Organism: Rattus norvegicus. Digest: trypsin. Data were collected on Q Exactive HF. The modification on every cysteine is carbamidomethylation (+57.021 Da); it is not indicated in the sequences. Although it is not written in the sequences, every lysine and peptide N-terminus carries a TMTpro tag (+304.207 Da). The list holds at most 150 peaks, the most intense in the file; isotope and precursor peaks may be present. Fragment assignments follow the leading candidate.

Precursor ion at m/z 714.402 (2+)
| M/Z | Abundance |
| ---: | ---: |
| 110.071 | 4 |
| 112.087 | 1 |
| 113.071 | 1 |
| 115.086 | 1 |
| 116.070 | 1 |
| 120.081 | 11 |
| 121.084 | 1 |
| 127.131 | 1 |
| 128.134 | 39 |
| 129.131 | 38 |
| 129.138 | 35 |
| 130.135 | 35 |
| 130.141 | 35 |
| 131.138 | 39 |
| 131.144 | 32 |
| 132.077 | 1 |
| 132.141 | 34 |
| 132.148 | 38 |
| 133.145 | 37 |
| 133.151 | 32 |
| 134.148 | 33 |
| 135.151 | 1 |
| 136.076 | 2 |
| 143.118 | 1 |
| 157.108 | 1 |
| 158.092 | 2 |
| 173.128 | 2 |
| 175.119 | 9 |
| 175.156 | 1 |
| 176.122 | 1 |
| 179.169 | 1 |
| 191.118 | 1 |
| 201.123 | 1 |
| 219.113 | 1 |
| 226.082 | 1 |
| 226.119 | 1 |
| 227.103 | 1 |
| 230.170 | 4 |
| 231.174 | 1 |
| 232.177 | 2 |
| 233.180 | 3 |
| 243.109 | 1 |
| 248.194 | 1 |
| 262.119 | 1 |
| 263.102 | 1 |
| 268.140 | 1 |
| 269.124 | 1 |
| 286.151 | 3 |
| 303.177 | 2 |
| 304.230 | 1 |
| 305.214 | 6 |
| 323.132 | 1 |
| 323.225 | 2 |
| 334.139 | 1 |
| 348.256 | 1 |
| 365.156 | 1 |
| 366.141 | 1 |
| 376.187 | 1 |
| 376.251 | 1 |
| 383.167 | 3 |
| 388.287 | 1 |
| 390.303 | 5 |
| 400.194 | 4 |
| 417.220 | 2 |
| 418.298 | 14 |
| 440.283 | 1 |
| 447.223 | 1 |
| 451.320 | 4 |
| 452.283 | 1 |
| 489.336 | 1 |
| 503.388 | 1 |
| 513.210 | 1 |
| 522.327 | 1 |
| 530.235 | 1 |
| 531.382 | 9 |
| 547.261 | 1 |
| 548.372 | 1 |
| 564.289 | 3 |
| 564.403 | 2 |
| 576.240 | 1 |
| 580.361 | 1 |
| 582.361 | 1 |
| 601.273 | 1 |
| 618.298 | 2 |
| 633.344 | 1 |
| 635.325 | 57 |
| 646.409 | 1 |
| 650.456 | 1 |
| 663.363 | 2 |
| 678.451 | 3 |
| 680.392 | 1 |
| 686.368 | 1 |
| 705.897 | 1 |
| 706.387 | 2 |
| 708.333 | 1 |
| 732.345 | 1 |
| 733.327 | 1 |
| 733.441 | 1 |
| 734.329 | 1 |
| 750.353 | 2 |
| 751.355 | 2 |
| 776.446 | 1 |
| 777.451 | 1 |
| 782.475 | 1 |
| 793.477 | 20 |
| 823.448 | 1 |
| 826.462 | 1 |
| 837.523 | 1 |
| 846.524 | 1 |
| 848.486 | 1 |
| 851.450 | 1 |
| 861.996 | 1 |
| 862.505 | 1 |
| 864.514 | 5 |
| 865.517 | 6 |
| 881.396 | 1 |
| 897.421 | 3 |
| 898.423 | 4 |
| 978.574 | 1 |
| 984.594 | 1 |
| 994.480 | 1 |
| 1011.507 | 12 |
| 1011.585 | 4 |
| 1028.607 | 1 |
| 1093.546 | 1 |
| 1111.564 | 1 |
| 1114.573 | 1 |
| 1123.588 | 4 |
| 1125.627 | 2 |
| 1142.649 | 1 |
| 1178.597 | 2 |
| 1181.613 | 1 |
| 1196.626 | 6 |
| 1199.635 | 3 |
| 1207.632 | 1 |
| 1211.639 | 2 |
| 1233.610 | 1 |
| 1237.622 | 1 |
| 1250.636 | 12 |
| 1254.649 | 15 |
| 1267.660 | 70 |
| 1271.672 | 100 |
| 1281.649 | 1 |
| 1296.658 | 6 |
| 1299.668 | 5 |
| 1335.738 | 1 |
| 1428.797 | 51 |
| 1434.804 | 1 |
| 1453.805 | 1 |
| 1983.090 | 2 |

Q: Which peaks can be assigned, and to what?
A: {"175.119": "y1 +R", "303.177": "y2 +Q", "417.220": "y3 +N", "564.289": "y4 +F", "635.325": "y5 +A", "750.353": "y6 +D", "897.421": "y7 +F", "418.298": "b1 +L", "531.382": "b2 +L", "678.451": "b3 +F", "793.477": "b4 +D", "864.514": "b5 +A", "1011.585": "b6 +F", "1125.627": "b7 +N", "157.108": "y1-H2O", "158.092": "y1-NH3", "286.151": "y2-NH3", "400.194": "y3-NH3", "547.261": "y4-NH3", "618.298": "y5-NH3", "732.345": "y6-H2O", "733.327": "y6-NH3", "390.303": "a1", "503.388": "a2", "650.456": "a3", "334.139": "int FDA", "376.187": "int LFD", "447.223": "int LFDA", "112.087": "immonium R-NH3", "120.081": "immonium F", "305.214": "whole tag", "127.131": "reporter ion", "128.134": "reporter ion", "129.131": "reporter ion", "129.138": "reporter ion", "130.135": "reporter ion", "130.141": "reporter ion", "131.138": "reporter ion", "131.144": "reporter ion", "132.141": "reporter ion", "132.148": "reporter ion", "133.145": "reporter ion", "133.151": "reporter ion", "134.148": "reporter ion", "135.151": "reporter ion", "121.084": "immonium F M+1", "176.122": "y1 M+1", "865.517": "b5 M+1"}

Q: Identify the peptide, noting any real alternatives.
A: {"LLFDAFNQR": "very strong"}

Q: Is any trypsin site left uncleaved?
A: No site was missed.

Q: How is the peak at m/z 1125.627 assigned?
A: m/z 1125.627 is identified as b7, representing the first 7 residues (LLFDAFN), charge 1+.